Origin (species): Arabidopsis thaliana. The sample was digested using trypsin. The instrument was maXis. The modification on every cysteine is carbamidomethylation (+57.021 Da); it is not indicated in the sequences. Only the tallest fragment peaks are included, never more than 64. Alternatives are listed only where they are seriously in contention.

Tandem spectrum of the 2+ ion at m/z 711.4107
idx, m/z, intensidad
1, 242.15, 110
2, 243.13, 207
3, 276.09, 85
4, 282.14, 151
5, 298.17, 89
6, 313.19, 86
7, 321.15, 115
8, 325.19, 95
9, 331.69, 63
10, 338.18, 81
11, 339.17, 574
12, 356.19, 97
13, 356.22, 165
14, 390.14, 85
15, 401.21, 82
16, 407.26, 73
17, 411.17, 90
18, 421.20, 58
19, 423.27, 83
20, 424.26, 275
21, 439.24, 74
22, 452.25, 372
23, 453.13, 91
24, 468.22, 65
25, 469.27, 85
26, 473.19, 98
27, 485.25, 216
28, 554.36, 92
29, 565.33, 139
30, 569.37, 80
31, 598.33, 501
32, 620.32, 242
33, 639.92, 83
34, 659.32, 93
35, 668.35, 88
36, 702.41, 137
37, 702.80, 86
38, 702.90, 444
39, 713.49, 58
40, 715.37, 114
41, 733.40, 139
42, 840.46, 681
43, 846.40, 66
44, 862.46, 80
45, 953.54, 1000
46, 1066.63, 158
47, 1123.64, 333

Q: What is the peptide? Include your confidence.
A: QGLGLLELLFYR, secure, 99%

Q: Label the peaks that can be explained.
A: 953.54 = y7, 840.46 = y6, 339.17 = b4-NH3, 598.33 = y4, 702.90 = p-NH3++, 452.25 = b5-NH3, 1123.64 = y9, 485.25 = y3, 243.13 = internal-LE, 356.22 = internal-LLE, 1066.63 = y8, 282.14 = b3-NH3, 565.33 = b6-NH3, 702.41 = p-H2O++, 321.15 = y2-NH3, 356.19 = b4, 469.27 = b5, 338.18 = y2, 468.22 = y3-NH3

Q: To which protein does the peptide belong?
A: Nuclear pore complex protein NUP85 (NUP85, Q8RXH2), residues 489 to 500; it is shared, with other genes numbering 1.

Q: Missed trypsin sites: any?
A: Zero missed sites.

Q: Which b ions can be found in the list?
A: b4 and b5.